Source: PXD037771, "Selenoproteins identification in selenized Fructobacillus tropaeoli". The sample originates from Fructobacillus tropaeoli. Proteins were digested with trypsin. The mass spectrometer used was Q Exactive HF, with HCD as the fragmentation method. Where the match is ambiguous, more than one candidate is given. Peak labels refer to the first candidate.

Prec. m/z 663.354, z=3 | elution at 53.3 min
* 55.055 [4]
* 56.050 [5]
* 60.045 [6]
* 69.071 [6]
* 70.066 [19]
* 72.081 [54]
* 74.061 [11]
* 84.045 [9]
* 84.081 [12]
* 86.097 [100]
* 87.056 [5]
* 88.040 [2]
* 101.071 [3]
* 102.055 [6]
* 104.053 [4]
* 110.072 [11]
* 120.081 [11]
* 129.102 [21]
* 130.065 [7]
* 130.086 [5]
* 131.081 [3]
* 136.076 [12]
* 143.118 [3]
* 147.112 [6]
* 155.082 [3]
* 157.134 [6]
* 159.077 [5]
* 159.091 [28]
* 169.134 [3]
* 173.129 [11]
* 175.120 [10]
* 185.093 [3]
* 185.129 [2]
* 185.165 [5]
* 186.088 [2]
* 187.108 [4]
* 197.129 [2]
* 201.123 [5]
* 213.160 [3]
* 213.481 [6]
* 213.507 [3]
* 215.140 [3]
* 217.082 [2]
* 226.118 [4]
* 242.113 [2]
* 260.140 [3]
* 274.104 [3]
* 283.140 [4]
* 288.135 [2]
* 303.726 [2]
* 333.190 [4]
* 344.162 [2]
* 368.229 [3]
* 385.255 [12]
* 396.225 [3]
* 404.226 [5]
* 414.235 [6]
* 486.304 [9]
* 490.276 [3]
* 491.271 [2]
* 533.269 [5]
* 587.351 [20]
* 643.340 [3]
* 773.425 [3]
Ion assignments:
mz,ion
175.120,y1 +R
385.255,y3 +PL
486.304,y4 +T
587.351,y5 +T
773.425,y6 +W
186.088,b2 +AN
643.340,b6
368.229,y3-NH3
491.271,b10-H2O(2+)
173.129,int. SI-CO
185.165,int. IV-CO
187.108,int. VS
201.123,int. SI
213.160,int. IV
217.082,int. TD
260.140,int. TW-CO
274.104,int. GDT
288.135,int. TW
60.045,imm S
70.066,imm P
72.081,imm V
74.061,imm T
84.081,imm K-NH3
86.097,imm L/I
87.056,imm N
88.040,imm D
159.091,imm W
Interpretation: ANKTDIVSIGDTWTTPLR
Probability: 90%
Modified residues: none; Share of listed intensity explained: 64%; Cleavages seen: 7 of 17; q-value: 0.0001; Observed mass: 1987.040 Da